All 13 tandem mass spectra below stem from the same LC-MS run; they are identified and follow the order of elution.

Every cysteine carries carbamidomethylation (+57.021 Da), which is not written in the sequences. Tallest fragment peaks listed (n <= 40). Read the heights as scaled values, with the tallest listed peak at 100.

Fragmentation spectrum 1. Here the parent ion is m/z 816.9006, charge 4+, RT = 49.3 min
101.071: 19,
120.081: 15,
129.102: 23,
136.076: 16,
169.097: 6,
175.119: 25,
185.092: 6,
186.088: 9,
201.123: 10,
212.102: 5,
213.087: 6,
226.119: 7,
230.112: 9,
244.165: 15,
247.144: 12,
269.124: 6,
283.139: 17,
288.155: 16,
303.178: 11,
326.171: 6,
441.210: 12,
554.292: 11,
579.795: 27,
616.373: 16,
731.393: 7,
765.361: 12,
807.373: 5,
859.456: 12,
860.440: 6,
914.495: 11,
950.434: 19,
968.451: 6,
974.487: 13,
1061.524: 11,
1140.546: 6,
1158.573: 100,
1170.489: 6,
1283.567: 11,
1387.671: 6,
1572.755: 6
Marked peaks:
175.119  y1
303.178  y2
616.373  y5
731.393  y6
859.456  y7
974.487  y8
1061.524  y9
1158.573  y10
579.795  y10++
1387.671  y12
1572.755  y14
201.123  b2
968.451  b10
1140.546  y10-H2O
950.434  b10-H2O
169.097  AP internal
185.092  PS internal
186.088  AN internal
212.102  QT-H2O internal
226.119  QP internal
230.112  QT internal
283.139  PAN internal
441.210  PANSA internal
554.292  PANSAL internal
101.071  imm Q
136.076  imm Y
Plausible peptides:
- ISNSATYSGSVAPANSALGQTQPSDQDTLVQR picked at isotope +1, probability 85%
- other, probability 15%

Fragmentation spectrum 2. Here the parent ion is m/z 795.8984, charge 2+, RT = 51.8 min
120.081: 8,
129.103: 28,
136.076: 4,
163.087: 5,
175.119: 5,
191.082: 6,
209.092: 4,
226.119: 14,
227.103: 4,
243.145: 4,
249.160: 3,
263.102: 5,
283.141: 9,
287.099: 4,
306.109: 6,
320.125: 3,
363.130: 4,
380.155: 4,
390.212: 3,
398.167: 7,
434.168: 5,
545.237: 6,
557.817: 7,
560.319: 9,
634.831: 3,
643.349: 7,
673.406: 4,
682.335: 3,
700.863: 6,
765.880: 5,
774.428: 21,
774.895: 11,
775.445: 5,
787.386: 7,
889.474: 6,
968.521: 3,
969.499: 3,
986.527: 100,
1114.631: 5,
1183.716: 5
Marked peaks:
175.119  y1
390.212  y3
560.319  y5
673.406  y6
889.474  y8
986.527  y9
1114.631  y10
557.817  y10++
643.349  y12++
700.863  y13++
191.082  b1
306.109  b2
363.130  b3
968.521  y9-H2O
969.499  y9-NH3
634.831  y12-NH3++
163.087  a1
787.386  p-NH3++
243.145  NK internal
287.099  DGN internal
120.081  imm F
Plausible peptides:
- [Carbamyl]-FDGNKPDTLGLNTR, probability 99%

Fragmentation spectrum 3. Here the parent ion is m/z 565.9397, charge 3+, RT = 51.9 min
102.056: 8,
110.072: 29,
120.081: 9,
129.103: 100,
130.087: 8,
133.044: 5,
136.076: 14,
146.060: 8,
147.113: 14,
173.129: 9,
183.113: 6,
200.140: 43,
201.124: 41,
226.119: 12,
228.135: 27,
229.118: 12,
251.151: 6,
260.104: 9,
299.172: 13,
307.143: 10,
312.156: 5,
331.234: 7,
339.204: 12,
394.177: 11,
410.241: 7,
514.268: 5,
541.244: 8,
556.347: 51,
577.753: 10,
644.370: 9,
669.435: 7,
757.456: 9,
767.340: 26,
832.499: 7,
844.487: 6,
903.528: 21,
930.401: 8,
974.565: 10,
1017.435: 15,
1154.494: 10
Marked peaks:
147.113  y1
307.143  y2
394.177  y3
541.244  y4
767.340  y6
930.401  y7
1017.435  y8
1154.494  y9
577.753  y9++
229.118  b2
129.103  y1-H2O
130.087  y1-NH3
201.124  a2
102.056  imm E
110.072  imm H
120.081  imm F
133.044  imm C(cam)
136.076  imm Y
Plausible peptides:
- VESIIHSYPEFSCK, probability 99%

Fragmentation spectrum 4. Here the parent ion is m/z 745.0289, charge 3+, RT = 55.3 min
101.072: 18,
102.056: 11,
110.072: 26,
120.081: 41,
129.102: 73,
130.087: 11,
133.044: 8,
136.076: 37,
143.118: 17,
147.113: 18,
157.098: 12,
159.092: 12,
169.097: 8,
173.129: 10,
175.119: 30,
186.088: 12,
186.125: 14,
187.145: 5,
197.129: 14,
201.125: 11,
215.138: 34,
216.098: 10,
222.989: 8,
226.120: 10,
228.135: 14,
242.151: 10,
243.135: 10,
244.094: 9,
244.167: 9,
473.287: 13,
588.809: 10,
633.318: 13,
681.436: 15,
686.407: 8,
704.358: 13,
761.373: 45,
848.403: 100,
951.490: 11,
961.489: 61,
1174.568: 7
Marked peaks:
175.119  y1
473.287  y4
633.318  y5
704.358  y6
761.373  y7
848.403  y8
961.489  y9
243.135  b2
102.056  a1
215.138  a2
173.129  LS-CO internal
186.088  AN internal
201.125  LS internal
216.098  SQ internal
242.151  LQ internal
244.094  EN internal
101.072  imm Q
133.044  imm C(cam)
Plausible peptides:
- ELSENSQQAANVLSGACGLQR picked at isotope +1, probability 90%

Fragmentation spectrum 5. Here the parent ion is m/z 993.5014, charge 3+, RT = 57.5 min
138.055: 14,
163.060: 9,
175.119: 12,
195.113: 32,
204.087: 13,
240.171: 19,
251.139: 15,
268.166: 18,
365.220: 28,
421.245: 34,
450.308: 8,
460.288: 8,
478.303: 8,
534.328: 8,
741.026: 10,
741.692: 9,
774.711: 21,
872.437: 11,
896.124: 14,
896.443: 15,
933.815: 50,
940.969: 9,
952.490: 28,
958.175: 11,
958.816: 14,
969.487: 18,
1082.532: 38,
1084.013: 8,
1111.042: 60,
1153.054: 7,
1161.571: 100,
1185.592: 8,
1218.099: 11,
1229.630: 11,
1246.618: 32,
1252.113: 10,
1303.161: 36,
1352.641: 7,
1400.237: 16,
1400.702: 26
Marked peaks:
175.119  y1
460.288  y4
1185.592  y11
872.437  y15++
940.969  y16++
969.487  y17++
1082.532  y19++
1111.042  y20++
1161.571  y21++
1218.099  y22++
1246.618  y23++
1303.161  y24++
1153.054  y21-NH3++
Plausible peptides:
- [Acetyl]-M[Oxidation]LALGITGPEGHELCRPEAVEAEATLR, probability 90%

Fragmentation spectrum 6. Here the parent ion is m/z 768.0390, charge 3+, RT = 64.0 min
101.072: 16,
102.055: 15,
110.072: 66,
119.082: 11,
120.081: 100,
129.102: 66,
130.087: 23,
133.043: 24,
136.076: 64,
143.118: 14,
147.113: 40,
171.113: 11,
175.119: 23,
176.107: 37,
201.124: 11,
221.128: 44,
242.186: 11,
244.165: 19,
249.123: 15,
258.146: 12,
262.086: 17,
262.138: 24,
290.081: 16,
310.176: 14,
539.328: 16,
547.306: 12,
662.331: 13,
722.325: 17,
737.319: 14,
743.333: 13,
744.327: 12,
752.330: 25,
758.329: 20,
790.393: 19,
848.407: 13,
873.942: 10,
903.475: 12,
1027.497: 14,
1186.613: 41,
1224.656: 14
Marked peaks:
147.113  y1
262.138  y2
547.306  y5
662.331  y6
790.393  y8
903.475  y9
1186.613  y11
249.123  b2
129.102  y1-H2O
130.087  y1-NH3
873.942  y16-NH3++
221.128  a2
262.086  TC internal
290.081  CE internal
101.072  imm Q
102.055  imm E
110.072  imm H
120.081  imm F
133.043  imm C(cam)
Plausible peptides:
- FTCEQALQHPWIAGDTALDK picked at isotope +1, probability 90%

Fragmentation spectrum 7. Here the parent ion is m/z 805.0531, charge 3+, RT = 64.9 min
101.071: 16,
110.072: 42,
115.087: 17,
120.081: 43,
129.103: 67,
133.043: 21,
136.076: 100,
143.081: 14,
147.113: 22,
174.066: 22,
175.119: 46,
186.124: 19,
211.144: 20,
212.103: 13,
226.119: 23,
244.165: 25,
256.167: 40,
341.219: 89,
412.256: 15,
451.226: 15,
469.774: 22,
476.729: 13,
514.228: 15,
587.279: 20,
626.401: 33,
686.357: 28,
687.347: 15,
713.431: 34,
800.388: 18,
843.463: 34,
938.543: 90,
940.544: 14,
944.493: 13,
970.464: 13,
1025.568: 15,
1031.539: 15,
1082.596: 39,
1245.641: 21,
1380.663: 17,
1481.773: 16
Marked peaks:
175.119  y1
626.401  y5
713.431  y6
938.543  y8
469.774  y8++
1025.568  y9
1082.596  y10
101.071  imm Q
120.081  imm F
133.043  imm C(cam)
136.076  imm Y
Plausible peptides:
- [Carbamyl]-M[Oxidation]AGIFDVNTCYGSPQSPQLIR, probability 90%

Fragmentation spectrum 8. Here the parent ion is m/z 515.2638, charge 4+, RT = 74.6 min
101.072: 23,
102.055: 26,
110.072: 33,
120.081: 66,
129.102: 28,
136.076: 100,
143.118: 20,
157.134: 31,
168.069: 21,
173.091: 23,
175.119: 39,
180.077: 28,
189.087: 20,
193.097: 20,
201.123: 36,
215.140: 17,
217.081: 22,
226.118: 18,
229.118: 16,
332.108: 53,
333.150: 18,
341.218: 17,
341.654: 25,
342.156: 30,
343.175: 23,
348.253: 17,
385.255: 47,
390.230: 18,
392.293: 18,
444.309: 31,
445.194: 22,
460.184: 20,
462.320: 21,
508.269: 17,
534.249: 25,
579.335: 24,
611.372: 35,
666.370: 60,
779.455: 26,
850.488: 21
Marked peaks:
175.119  y1
385.255  y3
579.335  y5
666.370  y6
779.455  y7
390.230  y7++
850.488  y8
217.081  b2
332.108  b3
445.194  b4
189.087  a2
173.091  AT internal
201.123  LS internal
229.118  DL internal
101.072  imm Q
102.055  imm E
110.072  imm H
136.076  imm Y
Plausible peptides:
- SEDLLEQGYATALSGHPLR picked at isotope +1, probability 90%

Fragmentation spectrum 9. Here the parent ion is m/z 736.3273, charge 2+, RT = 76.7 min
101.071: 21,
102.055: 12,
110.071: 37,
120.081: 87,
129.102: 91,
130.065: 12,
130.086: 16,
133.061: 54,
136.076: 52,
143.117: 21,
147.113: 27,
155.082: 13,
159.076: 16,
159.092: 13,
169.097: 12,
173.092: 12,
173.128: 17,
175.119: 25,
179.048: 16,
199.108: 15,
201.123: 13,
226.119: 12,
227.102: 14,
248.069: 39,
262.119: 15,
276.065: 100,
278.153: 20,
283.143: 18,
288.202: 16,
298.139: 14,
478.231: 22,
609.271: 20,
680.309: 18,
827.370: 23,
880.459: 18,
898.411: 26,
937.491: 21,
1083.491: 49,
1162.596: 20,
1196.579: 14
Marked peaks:
147.113  y1
278.153  y2
478.231  y4
609.271  y5
680.309  y6
827.370  y7
898.411  y8
1083.491  y10
1196.579  y11
276.065  b2
129.102  y1-H2O
130.086  y1-NH3
248.069  a2
101.071  imm Q
102.055  imm E
120.081  imm F
Plausible peptides:
- N[Deamidated]CIGQAFAMAEMK, probability 90%

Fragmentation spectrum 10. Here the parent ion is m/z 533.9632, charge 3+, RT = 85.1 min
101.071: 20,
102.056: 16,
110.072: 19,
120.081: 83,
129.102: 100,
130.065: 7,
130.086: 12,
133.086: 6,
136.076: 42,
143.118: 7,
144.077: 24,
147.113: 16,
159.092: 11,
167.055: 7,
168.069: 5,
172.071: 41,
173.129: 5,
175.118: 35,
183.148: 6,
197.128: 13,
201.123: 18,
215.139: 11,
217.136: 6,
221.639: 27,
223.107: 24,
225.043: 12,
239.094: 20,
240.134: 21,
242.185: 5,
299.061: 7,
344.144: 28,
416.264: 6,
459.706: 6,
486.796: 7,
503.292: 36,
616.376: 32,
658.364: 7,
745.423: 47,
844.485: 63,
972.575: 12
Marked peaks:
175.118  y1
416.264  y3
503.292  y4
616.376  y5
745.423  y6
844.485  y7
972.575  y8
486.796  y8++
658.364  y11++
172.071  b1
144.077  a1
344.144  LDD internal
101.071  imm Q
102.056  imm E
Plausible peptides:
- [Carbamyl]-QLDDLKVELSQLR, probability 99%

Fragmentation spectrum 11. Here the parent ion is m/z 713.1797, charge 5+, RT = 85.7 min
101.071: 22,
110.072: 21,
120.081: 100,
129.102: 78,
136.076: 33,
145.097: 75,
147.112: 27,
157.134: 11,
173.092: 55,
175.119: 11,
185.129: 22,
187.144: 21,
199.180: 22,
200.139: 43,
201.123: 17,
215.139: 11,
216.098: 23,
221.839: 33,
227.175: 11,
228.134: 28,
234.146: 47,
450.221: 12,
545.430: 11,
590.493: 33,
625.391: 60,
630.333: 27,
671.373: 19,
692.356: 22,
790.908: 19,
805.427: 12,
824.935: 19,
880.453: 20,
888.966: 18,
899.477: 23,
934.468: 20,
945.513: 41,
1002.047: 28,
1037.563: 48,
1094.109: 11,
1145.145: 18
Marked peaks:
147.112  y1
234.146  y2
450.221  y4
692.356  y6
805.427  y7
934.468  y8
824.935  y14++
888.966  y15++
945.513  y16++
1002.047  y17++
1037.563  y18++
1094.109  y19++
173.092  b2
671.373  b6
899.477  b8
129.102  y1-H2O
880.453  y15-NH3++
145.097  a2
157.134  AI-CO internal
185.129  AI internal
187.144  TI-CO internal
199.180  IL-CO internal
215.139  TI internal
227.175  IL internal
101.071  imm Q
Plausible peptides:
- TAIKEQLDSSNSTIAILQTEKDKLELEITDSK, probability 90%

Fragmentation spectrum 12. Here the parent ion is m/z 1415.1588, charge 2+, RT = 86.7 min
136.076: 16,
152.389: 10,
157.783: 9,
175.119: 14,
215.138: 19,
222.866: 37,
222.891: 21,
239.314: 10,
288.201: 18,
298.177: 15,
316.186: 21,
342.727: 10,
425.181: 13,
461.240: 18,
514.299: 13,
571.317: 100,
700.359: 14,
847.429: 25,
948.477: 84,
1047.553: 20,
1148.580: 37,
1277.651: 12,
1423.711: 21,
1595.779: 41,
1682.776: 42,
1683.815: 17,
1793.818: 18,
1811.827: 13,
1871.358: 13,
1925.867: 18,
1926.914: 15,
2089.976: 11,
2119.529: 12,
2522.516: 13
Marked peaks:
175.119  y1
288.201  y2
514.299  y4
571.317  y5
700.359  y6
847.429  y7
948.477  y8
1047.553  y9
1148.580  y10
1423.711  y12
1595.779  y14
1682.776  y15
1925.867  y17
215.138  b2
316.186  b3
1793.818  y16-NH3
298.177  b3-H2O
461.240  b4-H2O
425.181  YFN internal
136.076  imm Y
Plausible peptides:
- TLTYFNYDQSGDFQTVTFEGPEIR picked at isotope +1, probability 90%

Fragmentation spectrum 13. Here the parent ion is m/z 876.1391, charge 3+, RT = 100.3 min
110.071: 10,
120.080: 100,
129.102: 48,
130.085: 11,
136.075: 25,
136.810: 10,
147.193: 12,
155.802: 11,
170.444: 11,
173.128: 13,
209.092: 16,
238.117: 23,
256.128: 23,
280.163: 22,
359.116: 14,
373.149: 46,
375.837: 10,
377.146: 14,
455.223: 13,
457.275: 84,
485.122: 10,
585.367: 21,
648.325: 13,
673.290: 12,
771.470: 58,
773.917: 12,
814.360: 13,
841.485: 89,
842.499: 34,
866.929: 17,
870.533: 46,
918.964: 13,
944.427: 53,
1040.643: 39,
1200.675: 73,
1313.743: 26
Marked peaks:
457.275  y4
585.367  y5
771.470  y7
870.533  y8
1040.643  y10
1200.675  y11
1313.743  y12
841.485  y16++
944.427  b8
129.102  y1-H2O
130.085  y1-NH3
209.092  b2-H2O
455.223  b4-H2O
238.117  PAS-H2O internal
256.128  PAS internal
359.116  NDE internal
377.146  FND internal
120.080  imm F
Plausible peptides:
- EPVFNDELPASILCGIVSVKPNVK picked at isotope +1, probability 90%

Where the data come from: Sample from Homo sapiens. Sample details: material: liver tissue; method: LC-MS/MS, Q Exactive HF. Digestion enzyme: trypsin. The data were collected using HCD fragmentation.